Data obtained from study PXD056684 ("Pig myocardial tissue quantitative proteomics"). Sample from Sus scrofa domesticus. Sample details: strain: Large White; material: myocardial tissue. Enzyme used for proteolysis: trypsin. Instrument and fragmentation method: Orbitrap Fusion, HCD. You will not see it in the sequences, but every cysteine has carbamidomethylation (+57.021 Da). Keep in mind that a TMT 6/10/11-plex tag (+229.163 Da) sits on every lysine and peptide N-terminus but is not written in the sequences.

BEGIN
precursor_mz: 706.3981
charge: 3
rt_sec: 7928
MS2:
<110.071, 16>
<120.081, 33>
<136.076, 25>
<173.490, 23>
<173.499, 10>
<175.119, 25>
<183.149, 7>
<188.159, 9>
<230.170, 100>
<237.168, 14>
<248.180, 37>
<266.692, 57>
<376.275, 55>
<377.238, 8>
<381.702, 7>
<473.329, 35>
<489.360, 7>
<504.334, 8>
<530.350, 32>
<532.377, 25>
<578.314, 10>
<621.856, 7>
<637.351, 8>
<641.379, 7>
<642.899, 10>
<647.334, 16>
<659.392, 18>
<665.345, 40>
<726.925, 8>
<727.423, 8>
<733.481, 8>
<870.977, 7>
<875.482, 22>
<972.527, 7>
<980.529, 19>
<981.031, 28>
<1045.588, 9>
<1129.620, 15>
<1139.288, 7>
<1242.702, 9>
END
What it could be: {"FSGGSPILGYYVDKR": 0.50, "FSGGSPIIGYYVDKR": 0.50}
Measured neutral mass: 2116.172 Da
Peaks accounted for under the best match: 120.081: imm(F) | 136.076: imm(Y) | 175.119: y1 | 230.170: tag ion | 266.692: y2++ | 377.238: b1 | 532.377: y2 | 578.314: b4 | 621.856: y8++ | 637.351: a5 | 647.334: b5-H2O | 665.345: b5 | 726.925: y10++ | 727.423: y10++ M+1 | 870.977: y14++ | 875.482: b7 | 1045.588: b9 | 1129.620: y7 | 1242.702: y8